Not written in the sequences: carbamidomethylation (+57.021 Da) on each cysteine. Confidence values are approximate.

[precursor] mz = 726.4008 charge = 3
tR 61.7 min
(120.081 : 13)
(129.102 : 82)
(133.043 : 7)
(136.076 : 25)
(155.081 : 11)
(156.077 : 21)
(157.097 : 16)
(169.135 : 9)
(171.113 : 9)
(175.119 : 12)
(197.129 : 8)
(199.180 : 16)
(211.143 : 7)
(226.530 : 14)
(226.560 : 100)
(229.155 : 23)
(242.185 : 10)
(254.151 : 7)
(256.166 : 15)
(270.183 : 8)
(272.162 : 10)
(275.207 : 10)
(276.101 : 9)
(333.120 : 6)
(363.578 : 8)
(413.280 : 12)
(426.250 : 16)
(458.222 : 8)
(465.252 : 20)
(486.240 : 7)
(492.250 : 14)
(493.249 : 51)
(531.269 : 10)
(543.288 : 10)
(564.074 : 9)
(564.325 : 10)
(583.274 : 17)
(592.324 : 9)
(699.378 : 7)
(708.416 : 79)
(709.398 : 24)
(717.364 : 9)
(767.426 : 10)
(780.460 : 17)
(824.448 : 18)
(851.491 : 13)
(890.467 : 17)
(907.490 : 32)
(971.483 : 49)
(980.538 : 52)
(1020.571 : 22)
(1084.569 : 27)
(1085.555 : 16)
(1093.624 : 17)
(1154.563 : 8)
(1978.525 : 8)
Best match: GVIKPGVEAEIIGM[Oxidation]SYEIKK
Confidence: 0.99
Mods: oxidation on M14
Chemical formula: C98H165N23O30S
Monoisotopic mass: 2176.1813 Da
Precursor mass error: -0.4 ppm
Intensity explained: 42%
Backbone bonds with an ion: 10 of 19
Species: Fervidobacterium changbaicum
Order not fixed by the main ion series: G1-V2, P5-E8, G13-M14, S15-I18
Peak annotations:
275.207,y(2)
767.426,y(6)
971.483,y(8)
486.240,y(8)²⁺
1084.569,y(9)
890.467,y(16)²⁺
157.097,b(2)
270.183,b(3)
780.460,b(8)
851.491,b(9)
426.250,b(9)²⁺
980.538,b(10)
1093.624,b(11)
907.490,y(8)-CH4SO
1020.571,y(9)-CH4SO
129.102,a(2)
242.185,a(3)
254.151,internal PGV
583.274,internal PGVEAE
136.076,Imm-Y

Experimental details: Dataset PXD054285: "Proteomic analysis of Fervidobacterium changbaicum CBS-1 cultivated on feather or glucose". The sample was taken from Fervidobacterium changbaicum. Recorded for this sample: strain: CBS-1; genome: CP026721. Protease used: trypsin. Measured on Orbitrap Exploris 480.